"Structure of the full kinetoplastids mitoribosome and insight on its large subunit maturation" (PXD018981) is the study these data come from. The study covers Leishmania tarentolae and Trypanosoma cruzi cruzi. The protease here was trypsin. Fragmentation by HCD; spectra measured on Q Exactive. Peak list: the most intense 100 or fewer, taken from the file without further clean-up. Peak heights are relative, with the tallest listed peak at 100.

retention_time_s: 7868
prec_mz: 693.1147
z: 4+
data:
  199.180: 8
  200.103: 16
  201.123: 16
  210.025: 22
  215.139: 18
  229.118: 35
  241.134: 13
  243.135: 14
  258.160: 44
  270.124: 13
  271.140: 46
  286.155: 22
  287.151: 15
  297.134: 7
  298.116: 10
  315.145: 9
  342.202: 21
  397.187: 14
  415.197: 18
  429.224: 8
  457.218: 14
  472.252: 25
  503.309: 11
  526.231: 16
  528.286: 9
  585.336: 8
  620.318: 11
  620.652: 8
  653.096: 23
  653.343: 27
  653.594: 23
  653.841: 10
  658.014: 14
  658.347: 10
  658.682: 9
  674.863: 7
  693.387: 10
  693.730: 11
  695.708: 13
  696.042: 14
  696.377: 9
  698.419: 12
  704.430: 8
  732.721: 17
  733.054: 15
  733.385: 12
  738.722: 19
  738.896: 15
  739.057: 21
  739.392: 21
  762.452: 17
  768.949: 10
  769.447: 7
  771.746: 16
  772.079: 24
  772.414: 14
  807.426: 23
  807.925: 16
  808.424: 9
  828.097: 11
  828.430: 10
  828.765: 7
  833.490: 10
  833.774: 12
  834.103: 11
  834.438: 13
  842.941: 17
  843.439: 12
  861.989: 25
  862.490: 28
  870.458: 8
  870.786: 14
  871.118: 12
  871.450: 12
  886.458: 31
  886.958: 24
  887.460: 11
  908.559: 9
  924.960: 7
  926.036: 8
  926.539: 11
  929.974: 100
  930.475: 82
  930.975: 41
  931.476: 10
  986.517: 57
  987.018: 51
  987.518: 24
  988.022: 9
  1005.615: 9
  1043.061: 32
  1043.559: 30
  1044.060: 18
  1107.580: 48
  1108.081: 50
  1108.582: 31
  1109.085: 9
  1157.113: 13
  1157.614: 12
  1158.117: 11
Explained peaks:
m/z 762.452: y6
m/z 833.490: y7 +A
m/z 674.863: y11++
m/z 738.896: y12++ +Q
m/z 807.426: y13++ +H
m/z 842.941: y14++ +A
m/z 886.458: y15++ +S
m/z 929.974: y16++ +S
m/z 620.318: y16+++
m/z 986.517: y17++ +L
m/z 658.014: y17+++
m/z 1043.061: y18++ +L
m/z 695.708: y18+++
m/z 1107.580: y19++ +E
m/z 738.722: y19+++
m/z 1157.113: y20++ +V
m/z 771.746: y20+++
m/z 833.774: y21+++ +W
m/z 271.140: b3 +AAQ
m/z 457.218: b4 +W
m/z 429.224: a4
m/z 200.103: int. AQ
m/z 201.123: int. LS
m/z 215.139: int. LT
m/z 229.118: int. VE
m/z 243.135: int. EL
m/z 258.160: int. WV-CO
m/z 286.155: int. WV
m/z 287.151: int. QW-CO
m/z 315.145: int. QW
m/z 342.202: int. VEL
m/z 397.187: int. WVE-H2O
m/z 415.197: int. WVE
m/z 528.286: int. WVEL
m/z 620.652: y16+++ isotope
m/z 658.347: y17+++ isotope
m/z 658.682: y17+++ 2nd isotope
m/z 696.042: y18+++ isotope
m/z 696.377: y18+++ 2nd isotope
m/z 739.057: y19+++ isotope
m/z 739.392: y19+++ 2nd isotope
m/z 772.079: y20+++ isotope
m/z 772.414: y20+++ 2nd isotope
m/z 807.925: y13++ isotope
m/z 808.424: y13++ 2nd isotope
m/z 834.103: y21+++ isotope
m/z 834.438: y21+++ 2nd isotope
m/z 843.439: y14++ isotope
m/z 886.958: y15++ isotope
m/z 887.460: y15++ 2nd isotope
m/z 930.475: y16++ isotope
m/z 930.975: y16++ 2nd isotope
m/z 931.476: y16++ 3rd isotope
m/z 987.018: y17++ isotope
m/z 987.518: y17++ 2nd isotope
m/z 988.022: y17++ 3rd isotope
m/z 1043.559: y18++ isotope
m/z 1044.060: y18++ 2nd isotope
m/z 1108.081: y19++ isotope
m/z 1108.582: y19++ 2nd isotope
m/z 1109.085: y19++ 3rd isotope
m/z 1157.614: y20++ isotope
m/z 1158.117: y20++ 2nd isotope
Matches:
1. AAQWVELLSSAHQTREEAPLTYLR: 0.99
Modified residues: none
Calculated mass: 2768.4246 Da
Share of listed intensity explained: 74%
Backbone bonds with an ion: 13 of 23
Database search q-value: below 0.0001
From protein: Uncharacterized protein (LtaPh_1507700, A0A640KDV4)
Taxon: Leishmania tarentolae
Observed mass: 2768.430 Da
Further peaks fit a co-eluting peptide: LNKWEFRVPPLLIPAER/3 at m/z 693.40, with y4 472.252, y5 585.336, y6 698.419, y8 908.559, y9 1005.615